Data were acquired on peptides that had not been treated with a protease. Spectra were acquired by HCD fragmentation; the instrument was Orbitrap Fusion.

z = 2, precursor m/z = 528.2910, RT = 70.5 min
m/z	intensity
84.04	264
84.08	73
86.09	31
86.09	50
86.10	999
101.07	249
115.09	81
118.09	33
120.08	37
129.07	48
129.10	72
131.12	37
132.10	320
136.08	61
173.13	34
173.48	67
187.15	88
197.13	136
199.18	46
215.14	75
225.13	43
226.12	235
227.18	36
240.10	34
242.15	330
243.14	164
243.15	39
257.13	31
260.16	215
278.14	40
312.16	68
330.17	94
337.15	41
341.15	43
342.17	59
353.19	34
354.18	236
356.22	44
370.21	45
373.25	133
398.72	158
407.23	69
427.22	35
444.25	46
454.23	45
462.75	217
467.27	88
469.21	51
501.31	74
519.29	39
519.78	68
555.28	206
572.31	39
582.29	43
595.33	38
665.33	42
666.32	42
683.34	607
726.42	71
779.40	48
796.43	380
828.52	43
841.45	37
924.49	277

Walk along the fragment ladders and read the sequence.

Given a precursor m/z of 528.2910 and a charge of 2+, the neutral mass equals 1054.567 Da.

Here is the y series, read from the C-terminus and starting from water plus a proton (19.018):
y1 132.10: +113.08 = L/I
y2 260.16: +128.06 = Q
y3 373.25: +113.09 = L/I
y4 501.31: +128.06 = Q
y6 726.42: +225.11 = a mass that would fit P + Q
y7 841.45: +115.03 = D
Delta (MH+ - last y): 214.12 = a mass that would fit L/I + T

The b series is read from the N-terminus and starts from a proton (1.007):
b2 215.14: +214.13 = a mass that would fit L/I + T
b3 330.17: +115.03 = D
b4 427.22: +97.05 = P
b5 555.28: +128.06 = Q
b6 683.34: +128.06 = Q
b7 796.43: +113.09 = L/I
b8 924.49: +128.06 = Q
What remains between the final b ion and the whole peptide (MH+, less water)? 113.07 = L/I

Result: {214.13}DPQQLQL, incomplete where a mass is shown. Read L as L or I.

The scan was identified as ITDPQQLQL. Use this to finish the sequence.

The gap of 214.13 is IT, calculated 214.132.
Its calculated mass is 1054.566 Da, and the precursor gives 1054.567.

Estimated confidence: 99%
Fragment matches:
84.04,Q-17 immonium
86.10,L/I immonium
101.07,Q immonium
132.10,y1
187.15,a2
197.13,b2-18
215.14,b2
226.12,internal-PQ
242.15,y2-18
243.14,y2-17
257.13,internal-QQ
260.16,y2
312.16,b3-18
330.17,b3
341.15,internal-DPQ
354.18,internal-PQQ
356.22,y3-17
370.21,internal-QQL
373.25,y3
427.22,b4
467.27,internal-PQQL
469.21,internal-DPQQ
501.31,y4
519.29,precursor-18^2
519.78,precursor-17^2
555.28,b5
595.33,internal-PQQLQ
665.33,b6-18
666.32,b6-17
683.34,b6
726.42,y6
779.40,b7-17
796.43,b7
841.45,y7
924.49,b8